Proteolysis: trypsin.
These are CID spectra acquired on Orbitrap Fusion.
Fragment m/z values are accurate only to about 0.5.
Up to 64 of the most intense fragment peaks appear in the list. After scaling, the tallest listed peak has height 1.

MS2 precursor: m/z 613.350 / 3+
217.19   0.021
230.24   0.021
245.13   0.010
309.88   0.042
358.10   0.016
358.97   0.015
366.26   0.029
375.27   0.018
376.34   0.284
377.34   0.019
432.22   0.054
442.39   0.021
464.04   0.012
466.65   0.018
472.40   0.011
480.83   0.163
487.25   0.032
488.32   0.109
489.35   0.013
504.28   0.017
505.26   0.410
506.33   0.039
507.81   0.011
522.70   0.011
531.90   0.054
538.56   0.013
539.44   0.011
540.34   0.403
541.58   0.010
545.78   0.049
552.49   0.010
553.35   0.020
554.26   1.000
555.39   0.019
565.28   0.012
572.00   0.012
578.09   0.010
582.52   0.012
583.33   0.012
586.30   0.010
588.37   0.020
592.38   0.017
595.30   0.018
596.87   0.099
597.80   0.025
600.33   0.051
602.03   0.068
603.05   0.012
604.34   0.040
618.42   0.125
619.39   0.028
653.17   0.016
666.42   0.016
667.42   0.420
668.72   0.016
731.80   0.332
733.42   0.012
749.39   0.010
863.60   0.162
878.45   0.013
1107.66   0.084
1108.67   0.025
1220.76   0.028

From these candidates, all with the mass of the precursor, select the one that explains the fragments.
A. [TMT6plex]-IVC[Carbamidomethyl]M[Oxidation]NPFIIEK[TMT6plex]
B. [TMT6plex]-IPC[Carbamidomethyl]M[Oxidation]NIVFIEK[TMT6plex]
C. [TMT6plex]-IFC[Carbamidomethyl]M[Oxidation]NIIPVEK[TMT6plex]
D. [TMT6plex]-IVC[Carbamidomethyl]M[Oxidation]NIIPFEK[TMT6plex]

The answer is A, [TMT6plex]-IVC[Carbamidomethyl]M[Oxidation]NPFIIEK[TMT6plex].

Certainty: 0.99
Annotated peaks:
309.88	y3^2
376.34	y1
377.34	y1+i
432.22	b5^2
442.39	b2
480.83	b6^2
487.25	y2-H2O
488.32	y6^2 or y2-NH3
505.26	y2
506.33	y2+i
554.26	b7^2
600.33	y3-H2O
602.03	b8-H2O^2
618.42	y3
619.39	y3+i
667.42	b9^2
731.80	y4 or b10^2
863.60	b5
1107.66	b7
1108.67	b7+i
1220.76	b8